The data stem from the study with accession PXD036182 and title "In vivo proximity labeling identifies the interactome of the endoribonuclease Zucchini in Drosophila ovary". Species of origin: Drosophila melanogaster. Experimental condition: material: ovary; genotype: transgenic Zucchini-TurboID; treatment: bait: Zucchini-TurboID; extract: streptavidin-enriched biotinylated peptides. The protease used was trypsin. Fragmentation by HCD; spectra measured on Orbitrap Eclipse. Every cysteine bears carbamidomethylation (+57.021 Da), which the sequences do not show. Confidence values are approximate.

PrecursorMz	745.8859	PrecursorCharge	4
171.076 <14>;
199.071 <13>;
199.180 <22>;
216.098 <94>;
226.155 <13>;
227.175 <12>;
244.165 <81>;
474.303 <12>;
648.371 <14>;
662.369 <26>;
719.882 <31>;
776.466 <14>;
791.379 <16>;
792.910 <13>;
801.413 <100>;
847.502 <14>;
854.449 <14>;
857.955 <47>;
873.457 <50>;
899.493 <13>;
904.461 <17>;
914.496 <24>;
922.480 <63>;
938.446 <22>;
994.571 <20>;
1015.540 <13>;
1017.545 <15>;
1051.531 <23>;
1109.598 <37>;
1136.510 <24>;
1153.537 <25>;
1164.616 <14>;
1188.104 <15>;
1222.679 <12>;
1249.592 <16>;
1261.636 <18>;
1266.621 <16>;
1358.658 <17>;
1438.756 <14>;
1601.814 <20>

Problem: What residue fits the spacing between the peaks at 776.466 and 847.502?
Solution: It works out to 71.036, which fits alanine (A) (residue mass 71.037).

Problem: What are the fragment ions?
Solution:
- y2, 244.165
- y5, 648.371
- y6, 776.466
- y7, 847.502
- y8, 994.571
- y9, 1109.598
- y10, 1222.679
- y11(2+), 662.369
- y12, 1438.756
- y12(2+), 719.882
- y13, 1601.814
- y13(2+), 801.413
- y14(2+), 857.955
- y15(2+), 914.496
- y23(3+), 854.449
- y24(3+), 873.457
- y25(3+), 922.480
- b2, 216.098
- b12, 1153.537
- b13, 1266.621
- y2-H2O, 226.155
- b2-NH3, 199.071
- b12-NH3, 1136.510
- b13-NH3, 1249.592
- int. LI-CO, 199.180
- int. LI, 227.175

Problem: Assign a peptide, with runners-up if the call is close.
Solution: TNFGGGRSTGFALIYDTLDFAKKFEPK (high, 99%)

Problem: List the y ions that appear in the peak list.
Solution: y2, y5, y6, y7, y8, y9, y10, y11, y12, y13, y14, y15, y23, y24 and y25.

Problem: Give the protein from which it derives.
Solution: 40S ribosomal protein S24 (RpS24, Q9W229), residues 63 to 89.

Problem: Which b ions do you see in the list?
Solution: b2, b12 and b13.